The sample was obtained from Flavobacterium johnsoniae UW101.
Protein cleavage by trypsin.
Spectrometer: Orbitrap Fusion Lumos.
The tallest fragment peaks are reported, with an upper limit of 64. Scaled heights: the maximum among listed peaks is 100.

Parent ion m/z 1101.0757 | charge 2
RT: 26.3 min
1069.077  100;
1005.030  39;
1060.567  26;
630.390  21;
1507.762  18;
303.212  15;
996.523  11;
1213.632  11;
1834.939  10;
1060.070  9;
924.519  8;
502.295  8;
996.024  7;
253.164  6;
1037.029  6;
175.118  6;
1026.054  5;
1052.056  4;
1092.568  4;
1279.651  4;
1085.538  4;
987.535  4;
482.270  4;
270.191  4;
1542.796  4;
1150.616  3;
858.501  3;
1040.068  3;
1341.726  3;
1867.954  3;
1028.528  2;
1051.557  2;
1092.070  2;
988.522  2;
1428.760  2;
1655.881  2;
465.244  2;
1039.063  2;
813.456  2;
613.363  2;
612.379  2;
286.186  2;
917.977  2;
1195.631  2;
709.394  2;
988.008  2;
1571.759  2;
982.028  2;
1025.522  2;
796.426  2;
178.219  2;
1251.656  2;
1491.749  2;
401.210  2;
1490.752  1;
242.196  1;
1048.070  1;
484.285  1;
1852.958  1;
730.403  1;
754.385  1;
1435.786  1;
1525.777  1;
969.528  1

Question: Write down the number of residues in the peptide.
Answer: Its length is 18 residues.

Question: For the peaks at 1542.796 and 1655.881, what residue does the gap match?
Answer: The observed gap, 113.085, agrees with the residue mass of leucine or isoleucine (L/I), 113.084.

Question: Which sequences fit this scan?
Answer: LRM[Oxidation]EINSKPEELDVLDRK
Posterior probability: 99%

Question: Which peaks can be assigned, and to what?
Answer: [(1069.077, "p-CH4SO^2"), (630.390, "y5"), (1507.762, "b13-CH4SO"), (303.212, "y2"), (1213.632, "y10"), (1834.939, "b16-CH4SO"), (924.519, "b8-CH4SO"), (253.164, "b2-NH3"), (1092.568, "p-NH3^2"), (1279.651, "b11-CH4SO"), (987.535, "y8"), (482.270, "b4-CH4SO"), (270.191, "b2"), (1542.796, "y13"), (1150.616, "b10-CH4SO"), (858.501, "y7"), (1341.726, "y11"), (1867.954, "y16-CH4SO"), (1092.070, "p-H2O^2"), (988.522, "b8"), (1428.760, "y12"), (1655.881, "y14"), (613.363, "y5-NH3"), (612.379, "y5-H2O"), (286.186, "y2-NH3"), (1195.631, "y10-H2O"), (709.394, "b6-CH4SO"), (1571.759, "b13"), (796.426, "b7-CH4SO"), (401.210, "y3-NH3"), (242.196, "a2"), (484.285, "int(VLDR)"), (1525.777, "y13-NH3"), (969.528, "y8-H2O")]

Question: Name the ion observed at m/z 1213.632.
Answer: What appears at m/z 1213.632 is y10, namely the last 10 residues (PEELDVLDRK), charge 1+.

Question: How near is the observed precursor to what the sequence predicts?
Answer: The expected m/z is 1101.0834, making the error -7.0 ppm.

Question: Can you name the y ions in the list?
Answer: y2, y5, y7, y8, y10, y11, y12, y13 and y14.